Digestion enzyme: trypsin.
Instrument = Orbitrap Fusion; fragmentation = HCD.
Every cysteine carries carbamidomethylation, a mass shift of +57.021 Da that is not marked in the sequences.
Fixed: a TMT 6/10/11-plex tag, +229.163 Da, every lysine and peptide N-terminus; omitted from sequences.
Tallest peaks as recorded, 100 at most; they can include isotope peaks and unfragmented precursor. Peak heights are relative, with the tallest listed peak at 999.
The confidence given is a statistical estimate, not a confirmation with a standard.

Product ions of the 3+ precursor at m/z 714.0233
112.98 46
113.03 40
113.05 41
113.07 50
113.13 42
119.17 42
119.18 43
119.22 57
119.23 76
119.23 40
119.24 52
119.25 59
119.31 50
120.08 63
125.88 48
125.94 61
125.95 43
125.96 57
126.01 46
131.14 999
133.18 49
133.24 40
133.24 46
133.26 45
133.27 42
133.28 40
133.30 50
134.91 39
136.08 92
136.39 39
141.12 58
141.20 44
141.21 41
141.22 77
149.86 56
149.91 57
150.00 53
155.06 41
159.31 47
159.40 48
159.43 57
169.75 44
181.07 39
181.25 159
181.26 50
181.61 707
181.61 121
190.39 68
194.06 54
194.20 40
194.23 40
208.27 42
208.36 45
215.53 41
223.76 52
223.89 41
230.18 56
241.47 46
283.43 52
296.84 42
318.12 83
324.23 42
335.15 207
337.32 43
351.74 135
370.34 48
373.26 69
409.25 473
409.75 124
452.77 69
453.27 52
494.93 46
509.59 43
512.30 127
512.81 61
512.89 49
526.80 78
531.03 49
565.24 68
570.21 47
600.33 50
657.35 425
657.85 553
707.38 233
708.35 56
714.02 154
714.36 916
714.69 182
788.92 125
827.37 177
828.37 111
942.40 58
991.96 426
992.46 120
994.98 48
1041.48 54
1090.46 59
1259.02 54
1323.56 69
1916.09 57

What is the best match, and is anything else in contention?
KDDSFFDVYTECR
Match confidence: 99%

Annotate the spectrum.
ion	m/z
imm F	120.08
reporter	131.14
imm Y	136.08
y2-NH3	318.12
y2	335.15
b2++	351.74
b3++	409.25
b3++ isotope	409.75
b4++	452.77
b4++ isotope	453.27
y4	565.24
b7++	657.35
b7++ isotope	657.85
parent-NH3+++	708.35
parent+++	714.02
y6	827.37
y6 isotope	828.37
y7	942.40
y10	1323.56

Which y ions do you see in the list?
y2, y4, y6, y7 and y10.

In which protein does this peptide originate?
Tryptophanase (tnaA, Q8XB34), residues 283 to 295.